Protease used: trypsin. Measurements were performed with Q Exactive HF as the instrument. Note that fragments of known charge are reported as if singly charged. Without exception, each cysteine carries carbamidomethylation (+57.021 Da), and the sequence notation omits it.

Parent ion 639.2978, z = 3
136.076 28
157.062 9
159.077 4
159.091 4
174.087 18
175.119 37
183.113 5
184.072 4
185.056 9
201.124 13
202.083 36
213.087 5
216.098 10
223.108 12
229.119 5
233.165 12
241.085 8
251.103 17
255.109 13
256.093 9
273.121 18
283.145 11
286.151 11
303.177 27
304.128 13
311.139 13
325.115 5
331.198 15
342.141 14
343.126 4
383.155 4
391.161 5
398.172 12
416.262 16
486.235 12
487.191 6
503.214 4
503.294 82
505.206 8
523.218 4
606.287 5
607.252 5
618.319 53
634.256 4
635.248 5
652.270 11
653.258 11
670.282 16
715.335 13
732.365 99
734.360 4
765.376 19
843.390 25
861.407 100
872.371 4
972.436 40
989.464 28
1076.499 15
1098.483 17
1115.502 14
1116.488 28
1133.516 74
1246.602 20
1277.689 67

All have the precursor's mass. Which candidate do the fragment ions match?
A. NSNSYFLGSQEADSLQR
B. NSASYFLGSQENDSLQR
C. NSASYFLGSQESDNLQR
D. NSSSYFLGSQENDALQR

Option B.

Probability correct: 0.99
Peak labels: {"136.076": "Y immonium", "159.077": "int SA", "174.087": "a2", "175.119": "y1", "183.113": "int SL-H2O", "184.072": "b2-H2O", "185.056": "b2-NH3", "201.124": "int SL", "202.083": "b2", "216.098": "int SQ", "223.108": "int SY-CO", "251.103": "int SY", "255.109": "b3-H2O", "256.093": "b3-NH3", "273.121": "b3", "283.145": "int YF-CO", "286.151": "y2-NH3", "303.177": "y2", "311.139": "int YF", "342.141": "b4-H2O", "343.126": "b4-NH3", "398.172": "int SYF", "416.262": "y3", "486.235": "y8-H2O²⁺", "503.294": "y4", "505.206": "b5-H2O", "523.218": "b5", "618.319": "y5", "652.270": "b6-H2O", "653.258": "b6-NH3", "670.282": "b6", "715.335": "y6-NH3", "732.365": "y6", "843.390": "y7-H2O", "861.407": "y7", "972.436": "y8-NH3", "989.464": "y8", "1076.499": "y9", "1115.502": "y10-H2O", "1116.488": "y10-NH3", "1133.516": "y10", "1246.602": "y11"}